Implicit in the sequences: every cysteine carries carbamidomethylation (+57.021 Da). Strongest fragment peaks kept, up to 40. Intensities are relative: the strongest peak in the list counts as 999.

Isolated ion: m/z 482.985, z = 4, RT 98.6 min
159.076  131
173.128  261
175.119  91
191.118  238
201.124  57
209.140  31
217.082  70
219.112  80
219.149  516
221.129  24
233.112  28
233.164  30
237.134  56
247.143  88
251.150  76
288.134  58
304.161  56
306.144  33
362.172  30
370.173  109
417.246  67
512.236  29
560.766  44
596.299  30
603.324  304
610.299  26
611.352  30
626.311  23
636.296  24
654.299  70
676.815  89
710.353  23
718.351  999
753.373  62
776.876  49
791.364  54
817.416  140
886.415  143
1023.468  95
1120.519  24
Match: GTFASLSELHCDKLHVD
Conf.: 0.99
Other contenders: -
Elemental formula: C83H129N23O28S
Monoisotopic mass: 1927.9098 Da
Bond coverage: 9 of 16
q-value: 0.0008
Measured neutral mass: 1927.911 Da
Order not fixed by the main ion series: G1-T2, S5-L6, S7-L9, C11-D12, K13-L14, V16-D17
Matched peaks: y2 at 233.112, y3 at 370.173, y5 at 611.352, y7 at 886.415, y8 at 1023.468, y8 2+ at 512.236, y11 2+ at 676.815, y13 2+ at 776.876, b2 at 159.076, b3 at 306.144, b3-H2O at 288.134

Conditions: The digestion used trypsin. Spectra from Q Exactive Plus.